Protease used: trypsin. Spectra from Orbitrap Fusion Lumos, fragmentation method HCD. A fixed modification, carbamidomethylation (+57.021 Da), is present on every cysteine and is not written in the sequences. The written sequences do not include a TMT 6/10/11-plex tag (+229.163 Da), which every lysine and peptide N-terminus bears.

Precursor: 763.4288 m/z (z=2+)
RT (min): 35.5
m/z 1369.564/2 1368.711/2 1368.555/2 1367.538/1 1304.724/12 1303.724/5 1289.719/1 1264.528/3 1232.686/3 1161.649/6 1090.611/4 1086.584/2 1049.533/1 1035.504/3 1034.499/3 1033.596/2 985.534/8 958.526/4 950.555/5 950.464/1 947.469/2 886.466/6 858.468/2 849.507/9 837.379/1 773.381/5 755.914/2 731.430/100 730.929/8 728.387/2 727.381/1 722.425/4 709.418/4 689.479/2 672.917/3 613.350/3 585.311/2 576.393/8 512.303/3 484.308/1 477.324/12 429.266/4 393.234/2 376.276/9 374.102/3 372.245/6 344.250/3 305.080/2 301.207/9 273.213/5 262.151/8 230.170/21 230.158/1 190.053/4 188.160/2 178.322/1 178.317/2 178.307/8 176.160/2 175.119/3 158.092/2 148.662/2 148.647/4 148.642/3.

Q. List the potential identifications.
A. AAGM(ox)TCIVTK
Assignment confidence: confident, 99%
Alternative assignments: none found

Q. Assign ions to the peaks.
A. intact tag 230.170, a1 273.213, b1 301.207, a2 344.250, b2 372.245, y1 376.276, b3 429.266, y2 477.324, b4-CH4SO 512.303, y3 576.393, b5-CH4SO 613.350, y4 689.479, precursor-CH4SO++ 731.430, b6-CH4SO 773.381, b6 837.379, y5 849.507, b7-CH4SO 886.466, b7 950.464, y6 950.555, b8-CH4SO 985.534, y7-CH4SO 1033.596, b8 1049.533, b9-CH4SO 1086.584, y8-CH4SO 1090.611, y9-CH4SO 1161.649

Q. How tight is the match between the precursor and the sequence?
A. Error in ppm: +1.4 (calculated m/z 763.4278).

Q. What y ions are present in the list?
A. y1, y2, y3, y4, y5 and y6.

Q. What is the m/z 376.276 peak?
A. m/z 376.276 is identified as y1, representing the last residue (K), charge 1+.

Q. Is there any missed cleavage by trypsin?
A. No missed sites.